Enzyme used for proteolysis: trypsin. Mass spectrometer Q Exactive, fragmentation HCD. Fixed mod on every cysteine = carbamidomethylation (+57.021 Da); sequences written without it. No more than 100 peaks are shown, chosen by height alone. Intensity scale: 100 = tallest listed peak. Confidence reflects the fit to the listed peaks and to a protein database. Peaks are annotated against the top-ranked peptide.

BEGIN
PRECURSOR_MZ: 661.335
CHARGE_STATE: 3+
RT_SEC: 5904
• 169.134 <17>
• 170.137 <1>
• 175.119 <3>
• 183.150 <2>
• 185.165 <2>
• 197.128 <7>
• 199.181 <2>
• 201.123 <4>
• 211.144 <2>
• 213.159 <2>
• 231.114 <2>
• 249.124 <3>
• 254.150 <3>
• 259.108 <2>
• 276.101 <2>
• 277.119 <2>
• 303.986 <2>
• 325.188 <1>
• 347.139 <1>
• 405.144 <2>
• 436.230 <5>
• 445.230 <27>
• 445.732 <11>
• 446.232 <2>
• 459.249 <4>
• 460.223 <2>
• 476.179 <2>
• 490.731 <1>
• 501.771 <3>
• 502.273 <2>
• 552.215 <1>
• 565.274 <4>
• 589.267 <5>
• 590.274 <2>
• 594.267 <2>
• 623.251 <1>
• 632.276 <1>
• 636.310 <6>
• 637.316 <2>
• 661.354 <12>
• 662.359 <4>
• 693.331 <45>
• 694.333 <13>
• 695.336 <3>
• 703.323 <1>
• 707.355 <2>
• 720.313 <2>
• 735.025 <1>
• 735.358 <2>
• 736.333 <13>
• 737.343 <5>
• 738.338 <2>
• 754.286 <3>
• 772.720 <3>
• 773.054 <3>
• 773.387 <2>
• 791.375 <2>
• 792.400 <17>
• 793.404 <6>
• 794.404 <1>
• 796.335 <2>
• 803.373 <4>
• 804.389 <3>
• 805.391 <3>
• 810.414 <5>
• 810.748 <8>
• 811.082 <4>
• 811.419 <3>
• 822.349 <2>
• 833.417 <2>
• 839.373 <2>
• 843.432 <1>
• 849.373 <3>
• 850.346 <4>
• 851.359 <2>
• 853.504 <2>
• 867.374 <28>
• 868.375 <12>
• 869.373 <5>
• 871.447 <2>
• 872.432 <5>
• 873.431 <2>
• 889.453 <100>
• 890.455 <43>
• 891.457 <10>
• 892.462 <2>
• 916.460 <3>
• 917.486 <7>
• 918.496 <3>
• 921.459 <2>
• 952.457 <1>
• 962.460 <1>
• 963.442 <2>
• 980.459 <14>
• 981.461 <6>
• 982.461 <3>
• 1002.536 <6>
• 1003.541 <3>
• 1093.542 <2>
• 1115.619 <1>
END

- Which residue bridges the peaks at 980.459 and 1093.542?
  The two peaks differ by 113.083; this matches leucine or isoleucine (L/I), residue mass 113.084.

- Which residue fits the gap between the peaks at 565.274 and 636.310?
  The two peaks differ by 71.036; this matches alanine (A), residue mass 71.037.

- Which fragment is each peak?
  175.119 -> y1 +R | 436.230 -> y3 +NF | 565.274 -> y4 +E | 636.310 -> y5 +A | 693.331 -> y6 +G | 792.400 -> y7 +V | 889.453 -> y8 +P | 445.230 -> y8++ | 1002.536 -> y9 +L | 501.771 -> y9++ | 1115.619 -> y10 +I | 460.223 -> b4 | 589.267 -> b5 +E | 736.333 -> b6 +F | 867.374 -> b7 +M | 980.459 -> b8 +I | 1093.542 -> b9 +L | 871.447 -> y8-H2O | 872.432 -> y8-NH3 | 803.373 -> b7-CH4SO | 850.346 -> b7-NH3 | 916.460 -> b8-CH4SO | 839.373 -> a7 | 952.457 -> a8 | 169.134 -> PV-CO internal | 183.150 -> LP-CO internal | 197.128 -> PV internal | 211.144 -> LP internal | 249.124 -> EF-CO internal | 254.150 -> PVG internal | 259.108 -> EF-H2O internal | 276.101 -> M(ox)Q internal | 277.119 -> EF internal | 325.188 -> PVGA internal | 347.139 -> AM(ox)Q internal | 405.144 -> M(ox)QE internal | 476.179 -> AM(ox)QE internal | 552.215 -> M(ox)QEF internal | 170.137 -> PV-CO internal iso1 | 445.732 -> y8++ iso1 | 446.232 -> y8++ iso2 | 502.273 -> y9++ iso1 | 590.274 -> b5 iso1 | 637.316 -> y5 iso1 | 694.333 -> y6 iso1 | 695.336 -> y6 iso2 | 737.343 -> b6 iso1 | 793.404 -> y7 iso1 | 794.404 -> y7 iso2 | 868.375 -> b7 iso1 | 869.373 -> b7 iso2 | 873.431 -> y8-NH3 iso1 | 890.455 -> y8 iso1 | 891.457 -> y8 iso2 | 892.462 -> y8 iso3 | 981.461 -> b8 iso1 | 982.461 -> b8 iso2 | 1003.541 -> y9 iso1

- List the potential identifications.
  {"LAM(ox)QEFMILPVGAENFR": "99%"}

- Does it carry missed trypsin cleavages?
  None.

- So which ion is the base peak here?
  The peak at m/z 889.453 is the ion y8, which here means the last 8 residues (PVGAENFR), charge 1+.

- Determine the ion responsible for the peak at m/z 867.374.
  m/z 867.374 is labelled b7, which refers to the first 7 residues (LAMQEFM), charge 1+.

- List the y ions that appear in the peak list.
  y1, y3, y4, y5, y6, y7, y8, y9 and y10.